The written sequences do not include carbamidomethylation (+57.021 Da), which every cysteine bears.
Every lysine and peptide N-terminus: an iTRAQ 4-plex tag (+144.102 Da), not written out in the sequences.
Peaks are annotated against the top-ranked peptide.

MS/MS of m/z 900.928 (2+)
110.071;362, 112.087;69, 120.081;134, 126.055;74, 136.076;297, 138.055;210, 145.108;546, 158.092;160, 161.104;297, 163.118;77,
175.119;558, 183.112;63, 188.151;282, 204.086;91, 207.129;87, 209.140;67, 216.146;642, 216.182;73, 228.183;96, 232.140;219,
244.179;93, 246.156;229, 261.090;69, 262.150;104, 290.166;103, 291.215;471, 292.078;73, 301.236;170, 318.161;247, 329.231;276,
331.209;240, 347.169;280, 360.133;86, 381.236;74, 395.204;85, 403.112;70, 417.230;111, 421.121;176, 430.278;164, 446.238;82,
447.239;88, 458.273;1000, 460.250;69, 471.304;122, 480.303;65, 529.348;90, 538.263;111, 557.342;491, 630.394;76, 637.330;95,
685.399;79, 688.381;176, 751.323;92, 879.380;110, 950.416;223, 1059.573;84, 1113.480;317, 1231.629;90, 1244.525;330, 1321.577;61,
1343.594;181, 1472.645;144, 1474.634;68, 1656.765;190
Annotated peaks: b3 458.273, b1 216.146, y1 175.119, intact tag 145.108, b4 557.342, y10 1244.525, y9 1113.480, immonium Y 136.076, a1 188.151, b2 329.231, y3 331.209, y8 950.416, y2 232.140, y11 1343.594, internal-CME 421.121, b5 688.381, a2 301.236, a3 430.278, y1-NH3 158.092, y12 1472.645, y7 879.380, y6 751.323, a4 529.348, internal-AQC 360.133, internal-CM 292.078, internal-CME-H2O 403.112, internal-ME 261.090, y4 460.250, immonium R-NH3 112.087
Hits:
  AIEVMYAQCMEVGR [99%]
Modifications: only the fixed ones
Formula: C73[13C]3H125N20[15N]O23S3
Monoisotopic mass: 1799.8490 Da
Species: Mus musculus
Measured neutral mass: 1799.841 Da

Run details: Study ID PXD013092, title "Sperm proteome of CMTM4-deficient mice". The sample originates from Mus musculus. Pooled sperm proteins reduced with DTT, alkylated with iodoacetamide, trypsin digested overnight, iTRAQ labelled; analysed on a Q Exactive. Sample details: material: sperm; itraq mix: Cmtm4 knockout and wild type. The digest was prepared with trypsin. Measurements were performed with Q Exactive as the instrument.